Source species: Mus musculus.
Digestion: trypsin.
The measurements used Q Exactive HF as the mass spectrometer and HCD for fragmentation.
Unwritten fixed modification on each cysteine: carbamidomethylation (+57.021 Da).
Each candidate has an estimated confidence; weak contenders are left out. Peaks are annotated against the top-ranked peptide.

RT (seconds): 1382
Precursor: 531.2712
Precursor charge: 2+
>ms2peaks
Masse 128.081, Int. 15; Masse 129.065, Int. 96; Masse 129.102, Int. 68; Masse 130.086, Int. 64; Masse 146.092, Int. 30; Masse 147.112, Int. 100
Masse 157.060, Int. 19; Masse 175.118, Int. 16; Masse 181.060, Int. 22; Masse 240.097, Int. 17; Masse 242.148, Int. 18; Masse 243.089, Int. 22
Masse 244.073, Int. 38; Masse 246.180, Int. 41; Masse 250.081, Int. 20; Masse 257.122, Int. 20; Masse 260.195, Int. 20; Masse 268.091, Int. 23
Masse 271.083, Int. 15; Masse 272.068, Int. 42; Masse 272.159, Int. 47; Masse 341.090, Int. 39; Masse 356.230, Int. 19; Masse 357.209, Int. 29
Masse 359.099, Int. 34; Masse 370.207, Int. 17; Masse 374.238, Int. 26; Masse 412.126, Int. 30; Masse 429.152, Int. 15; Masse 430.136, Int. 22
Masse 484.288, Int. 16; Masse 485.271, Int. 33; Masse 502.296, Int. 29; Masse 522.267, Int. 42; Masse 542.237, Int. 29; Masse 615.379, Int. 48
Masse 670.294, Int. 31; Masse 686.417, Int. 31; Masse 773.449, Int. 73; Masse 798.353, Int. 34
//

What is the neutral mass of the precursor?
The m/z less the proton mass (1.00728), all multiplied by 2, is 1060.528 Da.

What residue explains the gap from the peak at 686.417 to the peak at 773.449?
Subtraction gives 87.032, which matches the residue mass of serine (S) (87.032).

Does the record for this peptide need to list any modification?
No, nothing to report.

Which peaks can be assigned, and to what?
129.102 (y1-H2O), 130.086 (y1-NH3), 147.112 (y1), 242.148 (LQ internal), 246.180 (y2), 257.122 (QQ internal), 271.083 (b2-H2O), 272.068 (b2-NH3), 272.159 (SAL internal), 356.230 (y3-H2O), 357.209 (y3-NH3), 359.099 (b3-NH3), 370.207 (LQQ internal), 374.238 (y3), 429.152 (b4-H2O), 430.136 (b4-NH3), 484.288 (y4-H2O), 485.271 (y4-NH3), 502.296 (y4), 522.267 (precursor-H2O^2), 542.237 (b5-H2O), 615.379 (y5), 670.294 (b6-H2O), 686.417 (y6), 773.449 (y7), 798.353 (b7-H2O)

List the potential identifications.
{"QCSALQQVK": "near certain"}

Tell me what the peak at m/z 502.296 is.
m/z 502.296 is assigned as y4, that is, the last 4 residues (QQVK), charge 1+.